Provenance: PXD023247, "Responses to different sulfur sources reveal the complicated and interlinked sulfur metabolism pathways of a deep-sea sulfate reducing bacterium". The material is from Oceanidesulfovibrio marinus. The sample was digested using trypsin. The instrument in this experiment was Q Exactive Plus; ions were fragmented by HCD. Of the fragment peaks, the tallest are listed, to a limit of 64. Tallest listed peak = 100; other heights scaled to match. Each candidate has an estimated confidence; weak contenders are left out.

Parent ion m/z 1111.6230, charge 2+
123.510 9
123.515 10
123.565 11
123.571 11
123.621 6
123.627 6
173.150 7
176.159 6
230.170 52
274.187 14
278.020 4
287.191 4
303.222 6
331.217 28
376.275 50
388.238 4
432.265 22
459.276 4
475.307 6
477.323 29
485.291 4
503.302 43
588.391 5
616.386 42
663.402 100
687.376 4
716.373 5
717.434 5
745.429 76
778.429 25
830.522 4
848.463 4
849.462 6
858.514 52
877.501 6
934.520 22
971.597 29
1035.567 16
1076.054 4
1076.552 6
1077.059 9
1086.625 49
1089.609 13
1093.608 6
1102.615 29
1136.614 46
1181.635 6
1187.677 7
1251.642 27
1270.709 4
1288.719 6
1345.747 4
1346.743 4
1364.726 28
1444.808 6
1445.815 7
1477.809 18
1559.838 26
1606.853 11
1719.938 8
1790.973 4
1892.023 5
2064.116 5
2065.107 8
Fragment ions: 376.275 y1+ +K(+229.16), 477.323 y2+ +T, 663.402 y3+ +W, 778.429 y4+ +D, 877.501 y5+ +V, 934.520 y6+ +G, 1035.567 y7+ +T, 1136.614 y8+ +T, 1251.642 y9+ +D, 1364.726 y10+ +L, 1477.809 y11+ +I, 1606.853 y12+ +E, 1719.938 y13+ +L, 1790.973 y14+ +A, 1892.023 y15+ +T, 331.217 b1+ +(+229.16)-T, 432.265 b2+ +T, 503.302 b3+ +A, 616.386 b4+ +L, 745.429 b5+ +E, 858.514 b6+ +I, 971.597 b7+ +L, 1086.625 b8+ +D, 1187.677 b9+ +T, 1288.719 b10+ +T, 1345.747 b11+ +G, 1444.808 b12+ +V, 1559.838 b13+ +D, 485.291 b3-H2O+, 1270.709 b10-H2O+, 303.222 a1+, 475.307 a3+, 588.391 a4+, 717.434 a5+, 830.522 a6+, 1102.615 p-H2O++, 230.170 intact tag, 1346.743 b11+ M+1, 1445.815 b12+ M+1
Top candidate: (+229.16)-TTALEILDTTGVDWTK(+229.16)
Posterior probability: 99%
Modifications: a TMT 6/10/11-plex tag on the N-terminus and a TMT 6/10/11-plex tag on K16
Calculated mass: 2221.2248 Da
Precursor mass error: +3.0 ppm
Share of listed intensity explained: 84%
Backbone bonds with an ion: 15 of 15
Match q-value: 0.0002
Protein: Small ribosomal subunit protein uS13 (rpsM, A0A6P1ZCU5)
Protein positions: 28-43
Protein's organism: Oceanidesulfovibrio marinus